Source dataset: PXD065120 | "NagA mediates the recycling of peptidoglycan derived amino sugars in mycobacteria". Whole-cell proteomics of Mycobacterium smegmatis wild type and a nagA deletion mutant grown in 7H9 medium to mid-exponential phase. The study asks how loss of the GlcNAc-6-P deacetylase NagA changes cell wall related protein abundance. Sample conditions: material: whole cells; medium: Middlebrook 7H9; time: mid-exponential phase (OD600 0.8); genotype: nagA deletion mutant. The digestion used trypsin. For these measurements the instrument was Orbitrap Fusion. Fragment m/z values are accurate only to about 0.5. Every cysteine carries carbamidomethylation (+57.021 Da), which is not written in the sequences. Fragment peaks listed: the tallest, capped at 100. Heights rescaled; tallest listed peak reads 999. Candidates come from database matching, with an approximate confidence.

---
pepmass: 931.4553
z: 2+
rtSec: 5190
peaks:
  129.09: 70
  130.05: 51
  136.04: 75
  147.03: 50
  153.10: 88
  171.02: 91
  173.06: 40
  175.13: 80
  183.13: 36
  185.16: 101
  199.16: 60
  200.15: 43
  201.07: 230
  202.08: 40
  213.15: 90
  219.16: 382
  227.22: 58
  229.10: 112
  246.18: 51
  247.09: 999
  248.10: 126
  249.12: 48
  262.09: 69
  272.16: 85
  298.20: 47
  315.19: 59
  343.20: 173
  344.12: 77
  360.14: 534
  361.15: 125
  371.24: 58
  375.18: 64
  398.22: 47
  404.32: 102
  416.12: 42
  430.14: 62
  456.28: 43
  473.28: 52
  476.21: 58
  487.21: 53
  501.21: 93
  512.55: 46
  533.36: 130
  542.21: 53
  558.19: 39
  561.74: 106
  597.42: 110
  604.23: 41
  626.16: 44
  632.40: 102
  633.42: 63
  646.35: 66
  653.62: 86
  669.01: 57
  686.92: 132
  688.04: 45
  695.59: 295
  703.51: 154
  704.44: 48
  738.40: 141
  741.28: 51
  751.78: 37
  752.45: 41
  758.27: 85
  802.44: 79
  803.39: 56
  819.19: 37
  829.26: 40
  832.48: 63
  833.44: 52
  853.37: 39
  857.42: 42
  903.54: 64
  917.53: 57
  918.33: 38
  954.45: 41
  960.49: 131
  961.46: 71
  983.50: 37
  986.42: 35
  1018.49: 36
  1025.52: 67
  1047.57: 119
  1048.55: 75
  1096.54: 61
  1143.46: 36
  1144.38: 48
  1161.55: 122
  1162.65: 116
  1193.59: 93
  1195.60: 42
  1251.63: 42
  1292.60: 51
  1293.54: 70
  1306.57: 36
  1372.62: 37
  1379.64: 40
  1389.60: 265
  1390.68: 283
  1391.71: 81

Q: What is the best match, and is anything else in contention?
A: DMILPMNSGAEAVESGIK
Probability: 99%
Next best: none found

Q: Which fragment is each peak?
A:
147.03,y1
404.32,y4
533.36,y5
632.40,y6
703.51,y7
832.48,y8
903.54,y9
960.49,y10
1047.57,y11
1161.55,y12
1292.60,y13
1389.60,y14
695.59,y14^2
247.09,b2
360.14,b3
473.28,b4
129.09,y1-18
1372.62,y14-17
229.10,b2-18
343.20,b3-17
219.16,a2
361.15,b3 13C
704.44,y7 13C
961.46,y10 13C
1048.55,y11 13C
1390.68,y14 13C

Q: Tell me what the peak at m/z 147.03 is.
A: Peak m/z 147.03 -> y1: the last residue (K), charge 1+.

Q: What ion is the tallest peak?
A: m/z 247.09 = b2; the first 2 residues (DM), charge 1+.

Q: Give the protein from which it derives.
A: ornithine aminotransferase (MSMEI_1378, I7G3X8), residues 125 to 142 (not unique: other genes encoding it, 1).